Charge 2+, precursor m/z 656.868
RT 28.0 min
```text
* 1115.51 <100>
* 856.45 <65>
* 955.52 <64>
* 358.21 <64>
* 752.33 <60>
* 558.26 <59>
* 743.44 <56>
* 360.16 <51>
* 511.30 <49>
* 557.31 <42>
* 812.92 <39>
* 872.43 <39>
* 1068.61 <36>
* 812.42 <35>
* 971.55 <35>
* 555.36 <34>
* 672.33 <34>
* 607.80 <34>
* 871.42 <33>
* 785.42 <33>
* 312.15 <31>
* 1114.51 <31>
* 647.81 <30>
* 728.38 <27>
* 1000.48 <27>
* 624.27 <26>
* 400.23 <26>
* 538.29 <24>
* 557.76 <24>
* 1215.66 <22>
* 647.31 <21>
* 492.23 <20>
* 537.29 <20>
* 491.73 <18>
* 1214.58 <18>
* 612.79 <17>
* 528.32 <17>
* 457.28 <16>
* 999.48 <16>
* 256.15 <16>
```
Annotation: {"y10": 856.45, "y11": 955.52, "b3": 358.21, "y7": 557.31, "y12": 1068.61, "y8": 672.33, "y9": 785.42, "b5": 528.32, "b4": 457.28}
Proposed peptide: PFIVAIDGPAGAGK, probability 0.99
Chemical formula: C61H97N15O17; Calculated monoisotopic mass: 1311.7187 Da; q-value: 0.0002; Organism: Myxococcus xanthus; Order not fixed by the main ion series: P1-F2, G8-K14

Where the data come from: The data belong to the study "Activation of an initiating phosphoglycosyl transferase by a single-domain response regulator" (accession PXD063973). Sample source (organism): Myxococcus xanthus DK 1622. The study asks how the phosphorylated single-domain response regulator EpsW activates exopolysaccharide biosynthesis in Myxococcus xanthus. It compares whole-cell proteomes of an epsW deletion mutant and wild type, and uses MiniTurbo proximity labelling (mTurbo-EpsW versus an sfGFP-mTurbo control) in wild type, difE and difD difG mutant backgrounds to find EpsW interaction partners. Sample conditions: strain: DK1622 background; material: cells. Digestion: trypsin. For these measurements the instrument was Orbitrap Exploris 480 and fragmentation was done by HCD.